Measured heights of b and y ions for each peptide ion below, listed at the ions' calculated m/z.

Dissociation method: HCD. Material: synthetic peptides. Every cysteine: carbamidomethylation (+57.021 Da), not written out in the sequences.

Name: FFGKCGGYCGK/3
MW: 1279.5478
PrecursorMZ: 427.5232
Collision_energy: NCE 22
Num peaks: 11
204.134 10 y2
295.144 60 b2
364.165 20 y3
401.155 20 y7^2
465.202 40 y8^2
493.713 999 y9^2
527.228 10 y4
567.247 729 y10^2
584.250 20 y5
641.271 60 y6
801.302 100 y7

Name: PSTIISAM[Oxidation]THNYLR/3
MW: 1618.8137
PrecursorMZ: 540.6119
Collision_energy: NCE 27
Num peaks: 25
175.119 80 y1
185.092 290 b2
286.140 140 b3
288.203 30 y2
351.688 30 y5^2
399.224 100 b4
402.212 40 y6^2
451.266 50 y3
475.729 60 y7^2
511.248 140 y8^2
554.764 579 y9^2
565.309 130 y4
585.285 10 b11^2
611.306 999 y10^2
667.848 390 y11^2
702.368 100 y5
718.372 529 y12^2
723.358 10 b13^2
761.888 579 y13^2
803.416 120 y6
817.412 10 b8
950.451 50 y7
1021.488 50 y8
1108.520 150 y9
1221.604 50 y10

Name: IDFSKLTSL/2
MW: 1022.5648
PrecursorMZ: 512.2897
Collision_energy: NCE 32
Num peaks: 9
132.102 647 y1
219.134 340 y2
229.118 999 b2
561.361 363 y5
591.314 477 b5
648.393 613 y6
795.461 885 y7
892.477 182 b8
910.488 670 y8

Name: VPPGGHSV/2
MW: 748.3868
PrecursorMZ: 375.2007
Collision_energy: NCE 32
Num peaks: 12
118.086 20 y1
197.128 160 b2
205.118 100 y2
277.140 230 y6^2
316.661 100 b7^2
325.666 480 y7^2
342.177 110 y3
399.199 50 y4
456.220 140 y5
553.273 999 y6
632.315 20 b7
650.326 130 y7

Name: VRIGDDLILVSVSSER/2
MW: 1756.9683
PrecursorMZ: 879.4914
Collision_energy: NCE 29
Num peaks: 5
175.119 333 y1
541.309 666 b5
656.336 999 b6
1102.647 999 y10
1217.674 666 y11

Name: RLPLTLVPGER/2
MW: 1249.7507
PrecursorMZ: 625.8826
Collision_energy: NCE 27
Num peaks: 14
175.119 949 y1
270.192 290 b2
458.236 390 y4
491.290 130 y9^2
557.304 90 y5
670.388 80 y6
694.461 150 b6
771.436 150 y7
793.529 999 b7
884.520 60 y8
947.604 70 b9
981.573 699 y9
1076.646 829 b10
1094.657 549 y10

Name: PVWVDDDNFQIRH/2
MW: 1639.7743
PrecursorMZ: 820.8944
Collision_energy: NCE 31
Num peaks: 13
156.077 999 y1
197.128 400 b2
312.178 290 y2
383.208 500 b3
425.262 190 y3
700.389 120 y5
722.834 370 y11^2
814.432 200 y6
929.459 130 y7
1044.486 210 y8
1159.513 689 y9
1258.581 519 y10
1444.660 350 y11

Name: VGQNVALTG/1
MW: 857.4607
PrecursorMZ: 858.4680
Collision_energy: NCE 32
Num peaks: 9
157.097 50 b2
177.087 50 y2
285.156 869 b3
290.171 40 y3
399.199 999 b4
498.267 689 b5
569.304 480 b6
682.388 220 b7
783.436 50 b8

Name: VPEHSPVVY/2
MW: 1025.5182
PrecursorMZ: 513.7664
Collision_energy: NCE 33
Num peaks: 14
182.081 799 y1
197.128 60 b2
281.150 360 y2
324.161 160 b6^2
326.171 20 b3
351.184 20 y6^2
373.695 110 b7^2
463.230 130 b4
464.232 30 y8^2
550.262 380 b5
647.315 340 b6
746.383 999 b7
845.452 220 b8
927.457 30 y8

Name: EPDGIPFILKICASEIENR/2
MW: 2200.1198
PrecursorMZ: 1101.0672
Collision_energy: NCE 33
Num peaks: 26
175.119 70 y1
289.162 130 y2
399.151 110 b4
418.204 30 y3
512.235 200 b5
531.289 80 y4
610.309 20 y10^2
660.331 20 y5
666.851 30 y11^2
723.393 20 y12^2
747.363 60 y6
756.356 20 b7
818.400 100 y7
845.453 999 y14^2
869.440 30 b8
930.506 190 y16^2
978.431 470 y8
982.524 30 b9
988.019 80 y17^2
1036.546 140 y18^2
1091.515 450 y9
1219.610 360 y10
1332.694 380 y11
1445.778 130 y12
1592.846 20 y13
1689.899 440 y14

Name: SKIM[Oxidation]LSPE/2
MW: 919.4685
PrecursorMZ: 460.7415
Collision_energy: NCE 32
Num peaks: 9
148.060 80 y1
216.134 60 b2
245.113 999 y2
329.218 40 b3
332.145 70 y3
338.689 40 b6^2
476.254 80 b4
589.338 70 b5
676.370 150 b6

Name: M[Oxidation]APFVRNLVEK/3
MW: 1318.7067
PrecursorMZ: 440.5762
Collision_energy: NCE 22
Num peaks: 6
147.113 30 y1
219.080 130 b2
276.155 10 y2
502.798 50 y8^2
551.324 999 y9^2
586.843 110 y10^2